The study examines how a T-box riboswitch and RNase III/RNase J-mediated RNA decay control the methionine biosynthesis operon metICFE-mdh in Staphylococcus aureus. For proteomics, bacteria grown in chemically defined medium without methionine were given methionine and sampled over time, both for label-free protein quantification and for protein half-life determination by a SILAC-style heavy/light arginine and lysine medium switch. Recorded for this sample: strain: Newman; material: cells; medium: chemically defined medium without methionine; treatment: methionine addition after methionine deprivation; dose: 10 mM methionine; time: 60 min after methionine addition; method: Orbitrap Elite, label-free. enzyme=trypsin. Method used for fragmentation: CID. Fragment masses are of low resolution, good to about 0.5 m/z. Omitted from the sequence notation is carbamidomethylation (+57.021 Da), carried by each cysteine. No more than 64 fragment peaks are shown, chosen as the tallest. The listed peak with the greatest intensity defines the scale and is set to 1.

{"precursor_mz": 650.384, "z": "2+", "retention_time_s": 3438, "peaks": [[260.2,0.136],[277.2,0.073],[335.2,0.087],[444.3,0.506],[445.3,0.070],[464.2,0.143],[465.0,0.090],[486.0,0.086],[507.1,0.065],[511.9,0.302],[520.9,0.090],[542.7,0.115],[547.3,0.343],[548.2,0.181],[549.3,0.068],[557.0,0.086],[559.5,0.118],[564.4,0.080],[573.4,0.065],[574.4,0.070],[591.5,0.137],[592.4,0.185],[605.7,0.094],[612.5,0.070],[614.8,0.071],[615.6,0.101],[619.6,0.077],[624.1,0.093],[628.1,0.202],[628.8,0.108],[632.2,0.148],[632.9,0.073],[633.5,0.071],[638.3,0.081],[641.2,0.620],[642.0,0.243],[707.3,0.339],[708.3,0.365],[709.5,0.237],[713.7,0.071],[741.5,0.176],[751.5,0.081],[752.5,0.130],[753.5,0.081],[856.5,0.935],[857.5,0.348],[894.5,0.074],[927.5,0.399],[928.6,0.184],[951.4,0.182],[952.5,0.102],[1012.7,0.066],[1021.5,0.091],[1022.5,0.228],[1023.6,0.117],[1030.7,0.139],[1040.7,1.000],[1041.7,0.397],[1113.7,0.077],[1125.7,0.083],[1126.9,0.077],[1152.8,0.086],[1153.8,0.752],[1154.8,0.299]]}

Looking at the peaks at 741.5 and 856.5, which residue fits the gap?
gap=115.0; residue=aspartate (D); residue mass=115.0

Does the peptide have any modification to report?
The answer is no.

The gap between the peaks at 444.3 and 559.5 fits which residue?
The two peaks differ by 115.2; this matches aspartate (D), residue mass 115.0.

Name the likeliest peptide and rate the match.
LRTQIEDALIK 99%

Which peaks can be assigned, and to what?
y2 260.2, y4 444.3, y4 M+1 445.3, b9++ 520.9, y5 559.5, b5 612.5, precursor-H2O++ 641.2, b6 741.5, b7 856.5, b7 M+1 857.5, b8 927.5, b8 M+1 928.6, b9-H2O 1022.5, y9 1030.7, b9 1040.7, b9 M+1 1041.7, a10 1125.7, b10 1153.8, b10 M+1 1154.8

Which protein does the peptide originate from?
Uncharacterized hydrolase SAV1398 (SAV1398, Q99U87), residues 298 to 308.

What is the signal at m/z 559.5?
The ion y5 gives the peak at m/z 559.5; it corresponds to the last 5 residues (DALIK), charge 1+.